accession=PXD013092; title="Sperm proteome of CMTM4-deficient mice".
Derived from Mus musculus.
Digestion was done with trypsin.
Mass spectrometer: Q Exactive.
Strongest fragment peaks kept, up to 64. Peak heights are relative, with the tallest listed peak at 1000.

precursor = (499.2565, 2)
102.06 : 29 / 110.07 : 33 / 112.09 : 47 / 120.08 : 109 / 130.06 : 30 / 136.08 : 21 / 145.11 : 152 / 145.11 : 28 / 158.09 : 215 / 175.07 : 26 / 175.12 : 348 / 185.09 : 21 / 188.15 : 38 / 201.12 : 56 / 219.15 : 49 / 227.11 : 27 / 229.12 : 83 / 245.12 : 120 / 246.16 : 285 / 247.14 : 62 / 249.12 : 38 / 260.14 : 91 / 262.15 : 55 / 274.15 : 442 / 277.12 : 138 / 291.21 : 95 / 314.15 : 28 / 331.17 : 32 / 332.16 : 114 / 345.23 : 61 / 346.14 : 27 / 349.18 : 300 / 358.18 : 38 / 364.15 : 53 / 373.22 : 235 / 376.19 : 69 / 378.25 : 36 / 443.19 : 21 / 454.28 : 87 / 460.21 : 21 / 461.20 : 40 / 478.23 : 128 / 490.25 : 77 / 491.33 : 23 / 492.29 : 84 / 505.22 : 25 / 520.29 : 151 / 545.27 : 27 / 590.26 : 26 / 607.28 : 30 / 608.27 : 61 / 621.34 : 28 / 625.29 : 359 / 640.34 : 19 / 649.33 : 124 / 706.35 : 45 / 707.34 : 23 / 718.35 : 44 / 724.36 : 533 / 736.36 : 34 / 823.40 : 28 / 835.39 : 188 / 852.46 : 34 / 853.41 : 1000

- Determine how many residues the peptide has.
  Length: 7 residues.

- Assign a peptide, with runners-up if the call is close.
  (+144.10)-EVFESSR
Certainty: 0.99

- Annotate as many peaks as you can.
  - 724.36: y6+
- 274.15: b1+
- 625.29: y5+
- 175.12: y1+
- 349.18: y3+
- 246.16: a1+
- 373.22: b2+
- 158.09: y1-NH3+
- 145.11: intact tag
- 520.29: b3+
- 277.12: internal FE
- 478.23: y4+
- 649.33: b4+
- 245.12: y2-NH3+
- 332.16: y3-NH3+
- 120.08: Imm-F
- 492.29: a3+
- 490.25: precursor-H2O++
- 376.19: internal VFE
- 247.14: internal VF
- 345.23: a2+
- 608.27: y5-NH3+
- 262.15: y2+
- 364.15: internal FES
- 219.15: internal VF-CO
- 112.09: Imm-R-NH3
- 706.35: y6-H2O+
- 718.35: b5-H2O+
- 461.20: y4-NH3+
- 249.12: internal FE-CO
- 358.18: internal VFE-H2O
- 736.36: b5+
- 331.17: y3-H2O+
- 607.28: y5-H2O+
- 102.06: Imm-E
- 823.40: b6+
- 621.34: a4+
- 346.14: internal FES-H2O
- 175.07: internal SS
- 707.34: y6-NH3+
- 460.21: y4-H2O+

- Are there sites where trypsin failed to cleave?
  It has none.

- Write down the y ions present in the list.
  y1, y2, y3, y4, y5 and y6.

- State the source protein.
  UDP-glucose:glycoprotein glucosyltransferase 1 (Uggt1, Q6P5E4), residues 863 to 869.

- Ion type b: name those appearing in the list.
  b1, b2, b3, b4, b5 and b6.